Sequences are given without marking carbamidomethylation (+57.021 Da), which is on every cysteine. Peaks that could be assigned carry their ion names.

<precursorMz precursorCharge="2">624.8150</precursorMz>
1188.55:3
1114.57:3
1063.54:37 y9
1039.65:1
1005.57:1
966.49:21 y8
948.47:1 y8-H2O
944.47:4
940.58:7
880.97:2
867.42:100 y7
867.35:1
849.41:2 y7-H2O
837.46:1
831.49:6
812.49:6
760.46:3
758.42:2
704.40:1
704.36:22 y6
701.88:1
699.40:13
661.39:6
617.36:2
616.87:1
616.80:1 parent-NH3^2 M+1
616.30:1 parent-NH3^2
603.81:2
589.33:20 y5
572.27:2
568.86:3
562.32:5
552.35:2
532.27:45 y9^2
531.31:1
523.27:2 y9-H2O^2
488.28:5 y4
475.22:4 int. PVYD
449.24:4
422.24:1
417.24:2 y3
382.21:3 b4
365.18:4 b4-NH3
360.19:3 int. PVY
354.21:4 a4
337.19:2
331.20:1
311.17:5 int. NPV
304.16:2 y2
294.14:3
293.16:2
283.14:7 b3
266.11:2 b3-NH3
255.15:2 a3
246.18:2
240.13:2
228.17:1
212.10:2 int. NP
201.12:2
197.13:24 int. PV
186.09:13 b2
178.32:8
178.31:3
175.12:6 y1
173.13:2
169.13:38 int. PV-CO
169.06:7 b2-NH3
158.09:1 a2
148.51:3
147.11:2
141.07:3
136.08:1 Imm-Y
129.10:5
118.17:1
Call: ANPVYDTAIER
Probability correct: 99%
Runners-up: -
Modified residues: none; Calculated mass: 1247.6146 Da; Precursor error: +0.7 ppm; Share of listed intensity explained: 75%; Bond coverage: 9 of 10; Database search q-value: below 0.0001

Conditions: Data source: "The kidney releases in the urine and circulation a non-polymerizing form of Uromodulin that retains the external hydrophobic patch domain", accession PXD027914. Sample details: organism: Homo sapiens; method: Orbitrap Fusion Lumos, trypsin digest, EThcD. The protein sample was treated with trypsin for digestion. Fragmentation: HCD.